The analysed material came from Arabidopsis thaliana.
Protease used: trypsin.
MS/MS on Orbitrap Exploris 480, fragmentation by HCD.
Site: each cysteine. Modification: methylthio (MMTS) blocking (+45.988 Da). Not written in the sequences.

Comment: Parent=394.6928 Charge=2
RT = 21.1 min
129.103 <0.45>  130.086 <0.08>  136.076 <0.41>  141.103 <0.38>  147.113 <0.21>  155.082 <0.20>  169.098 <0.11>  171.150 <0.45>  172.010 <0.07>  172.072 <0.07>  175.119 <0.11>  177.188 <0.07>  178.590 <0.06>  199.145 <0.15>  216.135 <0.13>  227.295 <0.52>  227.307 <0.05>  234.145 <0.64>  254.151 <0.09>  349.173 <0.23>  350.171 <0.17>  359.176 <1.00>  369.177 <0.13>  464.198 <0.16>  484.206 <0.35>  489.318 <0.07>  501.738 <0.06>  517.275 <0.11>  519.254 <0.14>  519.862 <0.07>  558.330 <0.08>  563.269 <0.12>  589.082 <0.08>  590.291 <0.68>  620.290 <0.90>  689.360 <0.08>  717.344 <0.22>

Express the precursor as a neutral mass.
Take the m/z, subtract 1.00728, multiply what remains by 2, and you get 787.371 Da.

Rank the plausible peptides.
1) APGVDDSK (99%)

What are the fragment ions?
  129.10 y1-H2O
  130.09 y1-NH3
  141.10 a2
  147.11 y1
  155.08 int(PG)
  169.10 b2
  216.14 y2-H2O
  234.15 y2
  254.15 int(PGV)
  349.17 y3
  350.17 y7-H2O^2
  359.18 y7^2
  369.18 int(PGVD)
  464.20 y4
  484.21 int(PGVDD)
  563.27 y5
  620.29 y6
  717.34 y7

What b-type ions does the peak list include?
b2.

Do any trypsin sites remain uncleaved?
No missed sites.

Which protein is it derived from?
Beta-adaptin-like protein A (BETAA-AD, Q9LDK9), residues 37 to 44 (shared; other genes: 2).

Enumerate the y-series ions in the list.
y1, y2, y3, y4, y5, y6 and y7.